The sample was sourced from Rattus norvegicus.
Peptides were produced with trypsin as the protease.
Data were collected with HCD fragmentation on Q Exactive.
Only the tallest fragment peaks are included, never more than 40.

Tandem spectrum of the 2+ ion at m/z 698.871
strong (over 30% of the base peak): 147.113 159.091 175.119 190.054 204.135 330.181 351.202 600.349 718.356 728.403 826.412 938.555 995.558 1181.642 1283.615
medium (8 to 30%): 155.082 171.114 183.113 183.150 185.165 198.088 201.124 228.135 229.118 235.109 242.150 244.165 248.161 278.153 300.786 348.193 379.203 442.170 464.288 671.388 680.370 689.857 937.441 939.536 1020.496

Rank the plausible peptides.
QSWGPLGAPTQVR
Posterior probability: 99%
Not ruled out: none in contention

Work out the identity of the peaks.
728.403 → y7
159.091 → W immonium
600.349 → y5
938.555 → y9
995.558 → y10
175.119 → y1
1181.642 → y11
671.388 → y6
689.857 → precursor-H2O 2+
242.150 → int LGA
442.170 → b4-NH3
228.135 → int QV
155.082 → int GP
198.088 → b2-H2O
171.114 → int LG

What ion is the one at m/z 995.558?
m/z 995.558 is due to y10, that is, the last 10 residues (GPLGAPTQVR), charge 1+.